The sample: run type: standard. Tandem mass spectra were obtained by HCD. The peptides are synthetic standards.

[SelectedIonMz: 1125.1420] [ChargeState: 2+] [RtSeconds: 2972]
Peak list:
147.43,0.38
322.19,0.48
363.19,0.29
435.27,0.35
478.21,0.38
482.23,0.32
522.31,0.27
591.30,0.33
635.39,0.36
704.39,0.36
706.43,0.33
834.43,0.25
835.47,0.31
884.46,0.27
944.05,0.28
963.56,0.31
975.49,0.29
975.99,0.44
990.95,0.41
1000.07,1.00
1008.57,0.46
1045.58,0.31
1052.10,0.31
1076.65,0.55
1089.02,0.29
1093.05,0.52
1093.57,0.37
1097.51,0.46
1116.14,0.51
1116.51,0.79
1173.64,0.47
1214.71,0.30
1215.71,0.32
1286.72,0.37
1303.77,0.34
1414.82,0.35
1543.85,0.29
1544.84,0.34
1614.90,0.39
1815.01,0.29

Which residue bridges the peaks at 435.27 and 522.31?
The two peaks differ by 87.04; this matches serine (S), residue mass 87.03.

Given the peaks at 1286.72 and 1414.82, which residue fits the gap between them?
The difference is 128.10, which corresponds to lysine (K), residue mass 128.09.

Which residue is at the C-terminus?
It is lysine (K).

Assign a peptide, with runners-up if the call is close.
1) LHALSLAEKIQVLELLDESK (very high)

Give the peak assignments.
[(322.19, "b3"), (363.19, "y3"), (435.27, "b4"), (478.21, "y4"), (522.31, "b5"), (591.30, "y5"), (635.39, "b6"), (704.39, "y6"), (706.43, "b7"), (835.47, "b8"), (944.05, "b17++"), (963.56, "b9"), (1000.07, "y18++"), (1008.57, "b18++"), (1045.58, "y9"), (1052.10, "b19++"), (1076.65, "b10"), (1116.14, "precursor-H2O++"), (1173.64, "y10"), (1286.72, "y11"), (1303.77, "b12"), (1414.82, "y12"), (1543.85, "y13"), (1614.90, "y14"), (1815.01, "y16")]